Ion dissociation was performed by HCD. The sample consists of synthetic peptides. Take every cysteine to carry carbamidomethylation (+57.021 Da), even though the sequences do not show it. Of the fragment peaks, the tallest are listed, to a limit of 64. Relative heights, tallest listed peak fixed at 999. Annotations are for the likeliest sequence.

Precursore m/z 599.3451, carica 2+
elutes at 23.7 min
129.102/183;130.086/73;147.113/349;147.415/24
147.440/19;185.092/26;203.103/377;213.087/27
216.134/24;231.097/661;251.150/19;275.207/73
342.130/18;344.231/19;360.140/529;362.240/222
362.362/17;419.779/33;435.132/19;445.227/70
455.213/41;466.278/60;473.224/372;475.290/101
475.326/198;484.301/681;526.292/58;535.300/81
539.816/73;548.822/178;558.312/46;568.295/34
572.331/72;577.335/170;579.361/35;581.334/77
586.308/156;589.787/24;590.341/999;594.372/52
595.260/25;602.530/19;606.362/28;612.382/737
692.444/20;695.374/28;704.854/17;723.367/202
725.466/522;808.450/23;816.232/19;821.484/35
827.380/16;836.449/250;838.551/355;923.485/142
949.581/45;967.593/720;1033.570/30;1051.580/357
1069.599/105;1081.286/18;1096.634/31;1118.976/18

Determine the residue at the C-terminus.
Lysine, K.

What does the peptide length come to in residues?
10 residues.

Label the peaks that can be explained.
{"147.113": "y1", "275.207": "y2", "362.240": "y3", "475.326": "y4", "612.382": "y5", "725.466": "y6", "838.551": "y7", "419.779": "y7²⁺", "967.593": "y8", "484.301": "y8²⁺", "1096.634": "y9", "548.822": "y9²⁺", "231.097": "b2", "360.140": "b3", "473.224": "b4", "586.308": "b5", "723.367": "b6", "836.449": "b7", "923.485": "b8", "1051.580": "b9", "526.292": "b9²⁺", "129.102": "y1-H2O", "130.086": "y1-NH3", "344.231": "y3-H2O", "594.372": "y5-H2O", "949.581": "y8-H2O", "475.290": "y8-H2O²⁺", "539.816": "y9-H2O²⁺", "213.087": "b2-H2O", "342.130": "b3-H2O", "455.213": "b4-H2O", "568.295": "b5-H2O", "1033.570": "b9-H2O", "203.103": "a2", "445.227": "a4", "558.312": "a5", "695.374": "a6", "590.341": "prec-H2O²⁺", "216.134": "internal SK", "251.150": "internal IH", "466.278": "internal HLSK"}

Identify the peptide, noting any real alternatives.
TEELIHLSKK
Assignment confidence: almost certain

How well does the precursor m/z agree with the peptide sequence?
The theoretical value, m/z 599.3455, yields a relative error of -0.7 ppm.

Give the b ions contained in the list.
b2, b3, b4, b5, b6, b7, b8 and b9.

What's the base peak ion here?
Ion prec-H2O²⁺ is the peak at m/z 590.341: the whole peptide after loss of water.